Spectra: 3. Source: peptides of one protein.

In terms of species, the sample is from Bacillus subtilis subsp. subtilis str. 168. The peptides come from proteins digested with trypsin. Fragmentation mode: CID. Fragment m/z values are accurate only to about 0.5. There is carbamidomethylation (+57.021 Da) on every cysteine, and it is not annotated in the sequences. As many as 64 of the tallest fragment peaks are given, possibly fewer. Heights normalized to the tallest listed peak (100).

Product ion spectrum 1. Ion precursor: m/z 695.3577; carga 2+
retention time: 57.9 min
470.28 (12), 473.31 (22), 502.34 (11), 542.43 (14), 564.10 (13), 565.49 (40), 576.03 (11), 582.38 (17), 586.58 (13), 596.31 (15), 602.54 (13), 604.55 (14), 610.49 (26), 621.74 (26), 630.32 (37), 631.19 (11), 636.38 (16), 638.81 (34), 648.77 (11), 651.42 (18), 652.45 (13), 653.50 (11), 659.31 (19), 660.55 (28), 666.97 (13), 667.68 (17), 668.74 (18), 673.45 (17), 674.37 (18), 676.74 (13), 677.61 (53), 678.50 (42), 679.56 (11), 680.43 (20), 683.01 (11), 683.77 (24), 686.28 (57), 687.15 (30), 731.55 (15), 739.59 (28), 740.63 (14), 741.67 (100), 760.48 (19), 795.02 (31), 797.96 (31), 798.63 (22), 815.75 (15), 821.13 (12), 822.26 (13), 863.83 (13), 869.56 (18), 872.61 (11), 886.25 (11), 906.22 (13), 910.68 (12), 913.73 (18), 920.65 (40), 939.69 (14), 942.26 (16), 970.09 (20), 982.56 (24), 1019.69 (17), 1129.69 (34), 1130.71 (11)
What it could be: {"AEAVVCAPALFLE": "very high"}
Peak annotations: {"470.28": "b5", "630.32": "b6", "631.19": "b6+i", "686.28": "p-H2O²⁺", "760.48": "y7", "798.63": "b8", "869.56": "b9", "920.65": "y8", "982.56": "b10", "1019.69": "y9", "1129.69": "b11", "1130.71": "b11+i"}

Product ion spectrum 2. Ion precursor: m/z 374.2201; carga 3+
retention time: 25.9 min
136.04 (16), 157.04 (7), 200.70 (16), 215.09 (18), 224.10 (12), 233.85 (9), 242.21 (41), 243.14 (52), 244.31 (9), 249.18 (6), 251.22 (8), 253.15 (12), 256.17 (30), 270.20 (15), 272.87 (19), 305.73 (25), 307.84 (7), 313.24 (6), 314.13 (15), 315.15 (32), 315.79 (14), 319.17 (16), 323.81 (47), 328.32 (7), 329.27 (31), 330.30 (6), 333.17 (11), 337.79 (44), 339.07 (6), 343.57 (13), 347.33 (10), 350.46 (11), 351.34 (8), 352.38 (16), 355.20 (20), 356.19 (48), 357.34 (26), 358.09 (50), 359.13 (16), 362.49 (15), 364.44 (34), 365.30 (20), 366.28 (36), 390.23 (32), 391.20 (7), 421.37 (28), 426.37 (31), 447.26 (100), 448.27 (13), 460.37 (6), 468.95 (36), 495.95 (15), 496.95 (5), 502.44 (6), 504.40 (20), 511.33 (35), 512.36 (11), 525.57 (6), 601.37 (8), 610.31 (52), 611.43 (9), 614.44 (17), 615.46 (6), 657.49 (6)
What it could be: {"LRIQYGGSVK": "very high"}
Peak annotations: {"136.04": "imm. Y", "224.10": "y5²⁺", "242.21": "a2", "253.15": "b2-NH3", "256.17": "b4²⁺", "270.20": "b2", "305.73": "y6²⁺", "333.17": "y3", "337.79": "b5²⁺", "355.20": "a3", "366.28": "b6²⁺", "390.23": "y4", "391.20": "y4+i", "426.37": "y8²⁺", "447.26": "y5", "448.27": "y5+i", "504.40": "y9²⁺", "511.33": "b4", "512.36": "b4+i", "610.31": "y6", "611.43": "y6+i"}

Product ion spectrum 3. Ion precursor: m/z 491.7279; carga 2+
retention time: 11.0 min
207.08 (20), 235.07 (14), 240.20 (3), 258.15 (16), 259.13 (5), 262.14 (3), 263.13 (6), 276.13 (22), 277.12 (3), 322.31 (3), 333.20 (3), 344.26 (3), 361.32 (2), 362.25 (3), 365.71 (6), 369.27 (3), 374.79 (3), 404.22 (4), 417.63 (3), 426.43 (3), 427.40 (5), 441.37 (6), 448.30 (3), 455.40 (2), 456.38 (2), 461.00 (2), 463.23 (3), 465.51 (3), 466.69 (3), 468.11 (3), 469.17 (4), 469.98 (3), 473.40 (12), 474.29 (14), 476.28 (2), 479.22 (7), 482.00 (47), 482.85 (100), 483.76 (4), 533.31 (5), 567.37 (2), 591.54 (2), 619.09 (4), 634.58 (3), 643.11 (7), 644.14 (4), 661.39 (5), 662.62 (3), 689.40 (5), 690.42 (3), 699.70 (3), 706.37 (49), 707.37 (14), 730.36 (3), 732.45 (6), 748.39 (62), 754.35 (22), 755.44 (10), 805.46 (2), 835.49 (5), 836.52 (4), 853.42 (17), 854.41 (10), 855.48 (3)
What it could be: {"SFSQEAADK": "very high"}
Peak annotations: {"207.08": "a2", "235.07": "b2", "258.15": "y5-H2O²⁺", "262.14": "y2", "333.20": "y3", "404.22": "y4", "482.85": "p-H2O²⁺", "533.31": "y5", "661.39": "y6", "730.36": "y7-H2O", "748.39": "y7"}

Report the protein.
Triosephosphate isomerase (tpiA, P27876).

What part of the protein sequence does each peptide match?
AEAVVCAPALFLE (36-48), SFSQEAADK (197-205), LRIQYGGSVK (206-215).

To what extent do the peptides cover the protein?
A total of 32 of 253 residues (13%).